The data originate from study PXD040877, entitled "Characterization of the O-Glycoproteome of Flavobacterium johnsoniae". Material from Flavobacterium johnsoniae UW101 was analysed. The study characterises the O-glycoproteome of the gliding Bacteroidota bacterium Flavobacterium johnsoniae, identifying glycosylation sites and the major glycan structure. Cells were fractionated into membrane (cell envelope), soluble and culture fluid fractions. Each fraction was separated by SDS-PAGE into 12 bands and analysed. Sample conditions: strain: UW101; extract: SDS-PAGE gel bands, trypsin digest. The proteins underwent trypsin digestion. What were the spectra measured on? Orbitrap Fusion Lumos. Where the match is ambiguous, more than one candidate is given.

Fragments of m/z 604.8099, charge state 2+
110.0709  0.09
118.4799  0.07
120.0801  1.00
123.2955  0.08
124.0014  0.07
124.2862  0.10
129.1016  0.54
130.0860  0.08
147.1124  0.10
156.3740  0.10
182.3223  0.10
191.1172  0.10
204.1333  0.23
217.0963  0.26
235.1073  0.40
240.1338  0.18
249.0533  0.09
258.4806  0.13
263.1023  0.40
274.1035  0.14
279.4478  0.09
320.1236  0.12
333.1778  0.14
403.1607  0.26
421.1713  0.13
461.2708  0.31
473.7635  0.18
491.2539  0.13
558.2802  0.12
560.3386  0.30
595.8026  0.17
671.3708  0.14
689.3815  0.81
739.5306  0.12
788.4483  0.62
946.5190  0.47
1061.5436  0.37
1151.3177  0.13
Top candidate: FN[Deamidated]GTVEVKEGK
ID confidence: 99%
PTMs: deamidation on N2 | Mass error: -2.7 ppm | Cleavages seen: 10 of 10 | Organism: Flavobacterium johnsoniae | Residues the ladder does not order: none
Explained peaks: 120.0801 -> immonium F, 689.3815 -> y6, 788.4483 -> y7, 129.1016 -> y1-H2O, 946.5190 -> y9, 235.1073 -> a2, 263.1023 -> b2, 1061.5436 -> y10, 461.2708 -> y4, 560.3386 -> y5, 403.1607 -> b4-H2O, 204.1333 -> y2, 473.7635 -> y9++, 595.8026 -> prec-H2O++, 671.3708 -> y6-H2O, 333.1778 -> y3, 274.1035 -> internal-N[Deamidated]GT, 421.1713 -> b4, 320.1236 -> b3, 147.1124 -> y1, 130.0860 -> y1-NH3